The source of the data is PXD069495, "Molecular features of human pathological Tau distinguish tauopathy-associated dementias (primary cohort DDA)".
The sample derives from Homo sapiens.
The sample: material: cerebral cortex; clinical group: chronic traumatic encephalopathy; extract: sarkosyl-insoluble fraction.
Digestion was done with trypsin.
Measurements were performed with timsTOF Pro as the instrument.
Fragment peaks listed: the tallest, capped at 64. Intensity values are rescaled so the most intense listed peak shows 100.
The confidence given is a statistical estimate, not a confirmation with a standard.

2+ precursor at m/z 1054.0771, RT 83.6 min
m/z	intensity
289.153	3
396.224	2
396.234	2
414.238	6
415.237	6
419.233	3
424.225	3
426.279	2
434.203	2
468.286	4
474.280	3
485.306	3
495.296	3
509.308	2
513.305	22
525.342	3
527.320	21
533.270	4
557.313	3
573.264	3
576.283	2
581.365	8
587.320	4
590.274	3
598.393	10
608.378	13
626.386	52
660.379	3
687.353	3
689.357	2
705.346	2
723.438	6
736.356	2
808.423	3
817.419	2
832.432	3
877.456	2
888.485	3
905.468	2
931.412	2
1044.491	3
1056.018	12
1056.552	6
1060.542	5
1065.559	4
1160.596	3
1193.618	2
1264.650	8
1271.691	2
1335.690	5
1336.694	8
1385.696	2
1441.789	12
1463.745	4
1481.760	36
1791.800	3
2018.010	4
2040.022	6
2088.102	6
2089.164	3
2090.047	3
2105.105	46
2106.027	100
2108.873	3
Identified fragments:
289.153,y3
587.320,y6
888.485,y9
1481.760,y16
513.305,b6
626.386,b7
723.438,b8
1463.745,y16-18
495.296,b6-18
608.378,b7-18
485.306,a6
598.393,a7
ID: VTGAALIPPPGGTSLTSLGQAAQ - 0.90
Mods: none
Molecular formula: C92H155N25O31
Cleavages seen: 6 of 22
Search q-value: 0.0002
Source protein: NADH dehydrogenase [ubiquinone] 1 alpha subcomplex assembly factor 3 (NDUFAF3, Q9BU61)
Observed mass: 2106.140 Da